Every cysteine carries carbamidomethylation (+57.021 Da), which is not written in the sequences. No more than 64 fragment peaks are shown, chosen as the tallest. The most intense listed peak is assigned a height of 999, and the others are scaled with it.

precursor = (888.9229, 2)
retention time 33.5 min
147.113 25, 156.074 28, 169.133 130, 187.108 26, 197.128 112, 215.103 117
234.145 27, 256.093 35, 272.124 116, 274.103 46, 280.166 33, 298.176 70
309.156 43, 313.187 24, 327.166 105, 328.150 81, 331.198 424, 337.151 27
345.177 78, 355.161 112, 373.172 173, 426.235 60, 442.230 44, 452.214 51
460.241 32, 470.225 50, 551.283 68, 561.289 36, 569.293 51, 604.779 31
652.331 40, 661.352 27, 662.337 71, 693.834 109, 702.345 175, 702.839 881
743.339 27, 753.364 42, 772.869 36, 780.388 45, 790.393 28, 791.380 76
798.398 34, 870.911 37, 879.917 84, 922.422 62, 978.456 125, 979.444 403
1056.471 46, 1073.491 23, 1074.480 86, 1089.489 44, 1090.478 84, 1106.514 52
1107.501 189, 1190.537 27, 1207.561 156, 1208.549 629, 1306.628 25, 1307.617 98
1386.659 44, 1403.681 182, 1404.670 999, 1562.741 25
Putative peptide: VDGTPVTQGMETTQ[Deamidated]PSK (confidence 99%)
Mods: deamidation on Q14
Formula: C73H121N19O30S
Calculated monoisotopic mass: 1775.8247 Da
Error: +3.7 ppm
Backbone bonds with an ion: 15 of 16
Observed mass: 1775.831 Da
Order not fixed by the main ion series: V1-D2
Peak labels: y1 147.113 | y2 234.145 | y3 331.198 | y4 460.241 | y5 561.289 | y6 662.337 | y7 791.380 | y8 922.422 | y9 979.444 | y10 1107.501 | y11 1208.549 | y11++ 604.779 | y12 1307.617 | y13 1404.670 | y13++ 702.839 | y14++ 753.364 | y15 1562.741 | b2 215.103 | b3 272.124 | b4 373.172 | b5 470.225 | b6 569.293 | b8 798.398 | y3-H2O 313.187 | y4-H2O 442.230 | y10-H2O 1089.489 | y10-NH3 1090.478 | y11-H2O 1190.537 | y13-H2O 1386.659 | y13-H2O++ 693.834 | y15-H2O++ 772.869 | b4-H2O 355.161 | b5-H2O 452.214 | b6-H2O 551.283 | b7-H2O 652.331 | b8-H2O 780.388 | a2 187.108 | a4 345.177 | parent-H2O++ 879.917 | PV-CO internal 169.133 | PV internal 197.128 | DGT-H2O internal 256.093 | DGT internal 274.103 | TPV-H2O internal 280.166 | TPV internal 298.176 | TQ[Deamidated]P internal 328.150 | PVTQ internal 426.235

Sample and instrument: The sample was sourced from Mus musculus. Sample details: material: macrophage protein extract; treatment: LPS stimulation overnight; dose: 500 ng/ml LPS; extract: immunoprecipitation with biotinylated monoclonal antibody. Proteins were cut into peptides with trypsin. Precursors were fragmented using HCD; instrument: Orbitrap Fusion Lumos.